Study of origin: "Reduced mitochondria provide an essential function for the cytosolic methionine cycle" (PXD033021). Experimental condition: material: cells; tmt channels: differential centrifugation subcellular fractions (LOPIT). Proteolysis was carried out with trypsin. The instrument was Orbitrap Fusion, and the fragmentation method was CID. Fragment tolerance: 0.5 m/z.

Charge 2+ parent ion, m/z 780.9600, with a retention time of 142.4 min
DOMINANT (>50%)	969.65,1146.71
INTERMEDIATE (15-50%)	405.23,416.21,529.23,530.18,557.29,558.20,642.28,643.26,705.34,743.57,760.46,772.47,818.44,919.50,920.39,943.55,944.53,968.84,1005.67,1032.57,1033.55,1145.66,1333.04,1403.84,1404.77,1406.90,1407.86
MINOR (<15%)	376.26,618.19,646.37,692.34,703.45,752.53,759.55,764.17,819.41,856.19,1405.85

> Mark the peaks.
y(5) at 618.19, y(6) +S at 705.34, y(7) +L at 818.44, y(8) +T at 919.50, y(9) +L at 1032.57, y(10) +L at 1145.66, b(1) +[TMT6plex]-W at 416.21, b(2) +L at 529.23, b(3) +L at 642.28, b(4) +T at 743.57, b(6) +LS at 943.55, b(2) 13C at 530.18

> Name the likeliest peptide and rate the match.
[TMT6plex]-WLLTLSPAQFR, probability 99%

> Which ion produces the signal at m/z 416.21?
The m/z 416.21 peak is b(1), meaning the first residue (W), charge 1+.

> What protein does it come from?
Glycogen debranching enzyme (PAPYR_5993, A0ABQ8UKS1), residues 267 to 277.

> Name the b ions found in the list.
b1, b2, b3, b4 and b6.